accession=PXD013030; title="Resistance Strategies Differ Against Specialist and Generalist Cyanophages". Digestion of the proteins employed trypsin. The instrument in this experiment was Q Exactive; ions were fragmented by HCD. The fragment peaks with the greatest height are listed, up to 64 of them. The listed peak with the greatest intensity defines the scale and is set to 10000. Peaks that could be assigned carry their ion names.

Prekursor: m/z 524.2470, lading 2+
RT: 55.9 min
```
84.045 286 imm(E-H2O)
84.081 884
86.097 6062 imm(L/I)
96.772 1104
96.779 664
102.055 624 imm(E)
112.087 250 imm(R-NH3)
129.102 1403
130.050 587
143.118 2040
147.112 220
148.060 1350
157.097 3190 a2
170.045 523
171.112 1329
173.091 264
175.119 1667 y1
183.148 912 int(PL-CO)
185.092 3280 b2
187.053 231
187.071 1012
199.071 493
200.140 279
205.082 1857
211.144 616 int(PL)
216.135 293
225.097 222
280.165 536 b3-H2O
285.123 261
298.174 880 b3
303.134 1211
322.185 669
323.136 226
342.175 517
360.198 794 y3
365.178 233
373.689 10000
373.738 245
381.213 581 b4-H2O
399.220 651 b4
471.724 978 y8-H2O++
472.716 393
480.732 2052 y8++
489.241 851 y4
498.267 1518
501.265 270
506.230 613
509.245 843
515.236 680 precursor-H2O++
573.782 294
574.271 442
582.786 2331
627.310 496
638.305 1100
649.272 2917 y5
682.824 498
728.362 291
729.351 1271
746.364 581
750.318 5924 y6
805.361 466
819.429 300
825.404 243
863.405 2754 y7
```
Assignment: SPLTC(cam)EANR
Match probability: 99%
PTMs: carbamidomethylation on C5
Formula: C41H70N14O16S
Precursor error: -2.0 ppm
Bond coverage: 7 of 8
Residues whose order the peaks leave open: A7-N8